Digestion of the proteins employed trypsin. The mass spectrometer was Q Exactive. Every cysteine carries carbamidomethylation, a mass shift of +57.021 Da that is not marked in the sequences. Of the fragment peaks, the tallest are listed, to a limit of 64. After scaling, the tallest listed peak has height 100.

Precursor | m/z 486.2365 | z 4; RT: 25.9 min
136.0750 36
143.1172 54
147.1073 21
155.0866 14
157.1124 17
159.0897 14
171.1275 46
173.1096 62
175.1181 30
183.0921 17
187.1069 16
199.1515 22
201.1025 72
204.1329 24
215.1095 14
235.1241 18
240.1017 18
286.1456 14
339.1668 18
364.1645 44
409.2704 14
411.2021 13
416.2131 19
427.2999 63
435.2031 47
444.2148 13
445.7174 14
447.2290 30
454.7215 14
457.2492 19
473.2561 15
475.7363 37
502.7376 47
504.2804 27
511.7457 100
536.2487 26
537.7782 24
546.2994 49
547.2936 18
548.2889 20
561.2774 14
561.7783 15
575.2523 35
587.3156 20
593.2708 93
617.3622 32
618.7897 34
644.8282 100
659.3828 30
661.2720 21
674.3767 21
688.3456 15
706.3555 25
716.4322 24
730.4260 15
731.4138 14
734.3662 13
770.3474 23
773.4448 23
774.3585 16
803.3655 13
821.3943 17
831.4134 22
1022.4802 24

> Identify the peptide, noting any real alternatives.
1. VGVHHFSGSNVDLGTACGK	very strong, 99%

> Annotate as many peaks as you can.
187.1069  y2-NH3
204.1329  y2
364.1645  y3
411.2021  b8^2+
435.2031  y4
445.7174  b9-H2O^2+
454.7215  b9^2+
502.7376  b10-H2O^2+
511.7457  b10^2+
536.2487  y5
561.2774  b11^2+
561.7783  b11^2+ isotope
593.2708  y6
618.7897  b12^2+
688.3456  y7-H2O
706.3555  y7
803.3655  y8-H2O
1022.4802  b10